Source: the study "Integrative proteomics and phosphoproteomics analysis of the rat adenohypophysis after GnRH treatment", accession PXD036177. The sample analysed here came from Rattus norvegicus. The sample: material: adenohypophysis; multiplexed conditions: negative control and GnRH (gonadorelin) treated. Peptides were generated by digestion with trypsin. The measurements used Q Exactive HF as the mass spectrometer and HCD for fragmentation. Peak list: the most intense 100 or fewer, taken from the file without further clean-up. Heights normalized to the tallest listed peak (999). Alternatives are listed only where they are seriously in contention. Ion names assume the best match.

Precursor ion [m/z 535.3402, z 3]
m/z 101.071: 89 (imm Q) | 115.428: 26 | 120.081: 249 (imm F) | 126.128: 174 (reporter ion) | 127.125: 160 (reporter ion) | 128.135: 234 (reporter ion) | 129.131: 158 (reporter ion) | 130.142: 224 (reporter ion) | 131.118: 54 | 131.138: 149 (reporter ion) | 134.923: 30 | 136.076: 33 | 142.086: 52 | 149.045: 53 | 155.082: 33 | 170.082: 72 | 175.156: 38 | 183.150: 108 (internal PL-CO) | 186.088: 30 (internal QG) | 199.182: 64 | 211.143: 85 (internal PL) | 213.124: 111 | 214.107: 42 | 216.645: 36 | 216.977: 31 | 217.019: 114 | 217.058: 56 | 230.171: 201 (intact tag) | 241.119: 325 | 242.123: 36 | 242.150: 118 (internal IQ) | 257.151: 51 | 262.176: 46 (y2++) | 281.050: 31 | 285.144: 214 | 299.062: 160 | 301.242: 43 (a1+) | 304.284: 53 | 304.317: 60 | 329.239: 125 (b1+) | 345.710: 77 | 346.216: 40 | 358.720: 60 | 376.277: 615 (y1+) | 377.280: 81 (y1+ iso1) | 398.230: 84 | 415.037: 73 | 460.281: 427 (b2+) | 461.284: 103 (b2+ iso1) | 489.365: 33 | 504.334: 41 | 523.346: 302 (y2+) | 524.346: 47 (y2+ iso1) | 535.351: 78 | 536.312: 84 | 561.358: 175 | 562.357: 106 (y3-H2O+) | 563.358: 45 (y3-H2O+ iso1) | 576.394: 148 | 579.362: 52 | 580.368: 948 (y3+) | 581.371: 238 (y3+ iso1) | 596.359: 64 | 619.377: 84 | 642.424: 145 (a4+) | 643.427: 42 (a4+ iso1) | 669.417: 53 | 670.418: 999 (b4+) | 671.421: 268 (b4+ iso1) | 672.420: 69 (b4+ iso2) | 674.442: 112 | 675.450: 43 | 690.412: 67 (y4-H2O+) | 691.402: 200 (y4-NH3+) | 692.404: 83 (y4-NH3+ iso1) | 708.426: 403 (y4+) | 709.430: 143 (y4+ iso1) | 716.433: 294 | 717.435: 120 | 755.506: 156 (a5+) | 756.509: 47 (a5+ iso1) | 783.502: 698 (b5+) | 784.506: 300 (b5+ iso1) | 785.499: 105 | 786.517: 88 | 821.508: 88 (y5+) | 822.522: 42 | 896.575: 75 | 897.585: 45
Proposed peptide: [TMT6plex]-VMPLIIQGFK[TMT6plex]
Match confidence: firm
PTMs: a TMT 6/10/11-plex tag on the N-terminus and a TMT 6/10/11-plex tag on K10
Formula: C71[13C]8H132N14[15N]2O16S
Calculated monoisotopic mass: 1602.9937 Da
Precursor mass error: +3.2 ppm
Matched intensity: 70%
Backbone bonds with an ion: 8 of 9
From protein: Selenide, water dikinase 1 (Sephs1, A6JLZ9)
Residues: 140-149
Taxon: Rattus norvegicus
Precursor neutral mass: 1602.999 Da
Residues the ladder does not order: P3-L4